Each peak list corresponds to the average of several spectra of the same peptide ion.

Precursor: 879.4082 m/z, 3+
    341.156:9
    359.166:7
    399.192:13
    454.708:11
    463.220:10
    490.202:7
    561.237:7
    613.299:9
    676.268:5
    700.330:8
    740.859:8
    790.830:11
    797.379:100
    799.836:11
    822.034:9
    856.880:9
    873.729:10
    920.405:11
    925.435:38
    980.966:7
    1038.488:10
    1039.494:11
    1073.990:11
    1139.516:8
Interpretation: ATWMADGTHWPGTWIQPSAEHTR 90%
Mods: none
Chemical formula: C118H166N34O34S
Calculated mass: 2635.2026 Da
Explained intensity: 92%
Order not shown by the fragments: A1-T2, G7-W14, A19-R23
Annotated peaks: 613.299 y5, 700.330 y6, 797.379 y7, 399.192 y7^2, 925.435 y8, 463.220 y8^2, 980.966 y17^2, 1038.488 y18^2, 1073.990 y19^2, 1139.516 y20^2, 822.034 y21^3, 359.166 b3, 490.202 b4, 561.237 b5, 676.268 b6, 799.836 b14^2, 920.405 b16^2, 454.708 y8-NH3^2, 341.156 b3-H2O, 790.830 b14-H2O^2, 873.729 prec-NH3^3

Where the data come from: Species of origin: Zea mays. Acquired with CID fragmentation.